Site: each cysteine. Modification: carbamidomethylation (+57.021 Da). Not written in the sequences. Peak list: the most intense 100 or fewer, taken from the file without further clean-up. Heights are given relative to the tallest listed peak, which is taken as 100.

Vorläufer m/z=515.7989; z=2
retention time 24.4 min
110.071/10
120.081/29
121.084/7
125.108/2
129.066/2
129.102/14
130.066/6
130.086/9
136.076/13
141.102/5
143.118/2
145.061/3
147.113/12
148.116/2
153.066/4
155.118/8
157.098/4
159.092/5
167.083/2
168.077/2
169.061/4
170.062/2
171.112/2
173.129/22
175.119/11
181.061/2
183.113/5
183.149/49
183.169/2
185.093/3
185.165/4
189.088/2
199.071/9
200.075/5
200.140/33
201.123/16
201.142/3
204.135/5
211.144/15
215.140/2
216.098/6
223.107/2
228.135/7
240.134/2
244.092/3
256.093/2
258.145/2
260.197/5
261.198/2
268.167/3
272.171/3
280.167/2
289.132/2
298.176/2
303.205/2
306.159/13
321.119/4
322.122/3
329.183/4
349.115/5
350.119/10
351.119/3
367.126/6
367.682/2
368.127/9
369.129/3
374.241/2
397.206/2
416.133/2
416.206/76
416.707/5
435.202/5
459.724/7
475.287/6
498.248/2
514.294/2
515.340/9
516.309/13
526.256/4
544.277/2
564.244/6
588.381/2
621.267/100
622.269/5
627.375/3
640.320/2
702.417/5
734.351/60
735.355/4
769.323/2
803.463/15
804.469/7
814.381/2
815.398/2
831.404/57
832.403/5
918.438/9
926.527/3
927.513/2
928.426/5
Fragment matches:
y1: 147.113
y2: 260.197
y3: 374.241
y4: 475.287
y6: 702.417
y7: 803.463
b2: 228.135
b3: 329.183
y1-H2O: 129.102
y1-NH3: 130.086
a2: 200.140
y1 M+1: 148.116
a2 M+1: 201.142
y2 M+1: 261.198
y7 M+1: 804.469
Possible peptides:
* NITNITNIK	probable
Mods: none
Error: +1.3 ppm
Share of listed intensity explained: 14%
Backbone bonds with an ion: 6 of 8
Observed mass: 1029.583 Da
Residues the ladder does not order: N1-I2, N4-I5

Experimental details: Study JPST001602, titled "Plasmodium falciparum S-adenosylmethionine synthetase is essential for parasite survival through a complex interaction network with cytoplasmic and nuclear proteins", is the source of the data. Sample details: organism: Plasmodium falciparum; strain: NF54; extract: streptavidin pull-down of biotinylated proteins; method: nanoLC-MS/MS Orbitrap Exploris 480 DDA positive mode. The protease used was trypsin. Fragmentation technique: HCD.